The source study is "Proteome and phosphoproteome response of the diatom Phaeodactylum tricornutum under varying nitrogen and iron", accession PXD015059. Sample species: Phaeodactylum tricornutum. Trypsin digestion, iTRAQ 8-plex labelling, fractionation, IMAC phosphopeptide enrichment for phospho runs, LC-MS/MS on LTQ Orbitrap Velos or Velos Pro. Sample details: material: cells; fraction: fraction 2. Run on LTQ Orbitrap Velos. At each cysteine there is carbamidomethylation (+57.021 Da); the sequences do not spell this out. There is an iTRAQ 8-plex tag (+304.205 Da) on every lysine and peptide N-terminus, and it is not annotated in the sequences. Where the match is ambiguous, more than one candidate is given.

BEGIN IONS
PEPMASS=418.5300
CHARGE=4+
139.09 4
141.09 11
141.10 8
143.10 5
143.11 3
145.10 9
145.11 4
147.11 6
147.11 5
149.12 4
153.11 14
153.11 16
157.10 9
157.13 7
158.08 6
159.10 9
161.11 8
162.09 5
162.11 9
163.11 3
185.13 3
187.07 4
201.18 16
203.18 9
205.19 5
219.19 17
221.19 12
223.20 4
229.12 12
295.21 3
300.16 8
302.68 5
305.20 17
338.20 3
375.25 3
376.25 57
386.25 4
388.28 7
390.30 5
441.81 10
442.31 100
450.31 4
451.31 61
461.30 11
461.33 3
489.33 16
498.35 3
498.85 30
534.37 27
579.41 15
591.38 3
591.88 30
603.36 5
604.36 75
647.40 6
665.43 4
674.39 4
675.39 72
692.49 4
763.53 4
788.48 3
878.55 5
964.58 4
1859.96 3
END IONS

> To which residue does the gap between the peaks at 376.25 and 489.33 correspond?
The match is leucine or isoleucine (L/I): gap 113.08, residue mass 113.08.

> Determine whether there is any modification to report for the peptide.
No modification to report.

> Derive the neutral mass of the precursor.
The m/z less the proton mass (1.00728), all multiplied by 4, is 1670.091 Da.

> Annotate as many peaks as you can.
442.31 -> y2²⁺, 604.36 -> b3, 675.39 -> b4, 451.31 -> y1, 376.25 -> b1, 498.85 -> y3²⁺, 591.88 -> y5²⁺, 534.37 -> y4²⁺, 489.33 -> b2, 229.12 -> int(LD), 300.16 -> int(LDA), 157.13 -> int(AL-CO), 647.40 -> a4, 187.07 -> int(DA), 295.21 -> y2³⁺, 185.13 -> int(AL), 788.48 -> b5, 461.33 -> a2

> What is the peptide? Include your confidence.
ALDALKK
How sure: almost certain
Also possible: none found

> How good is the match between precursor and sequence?
Using the theoretical m/z of 418.5287, one obtains an error of +3.0 ppm.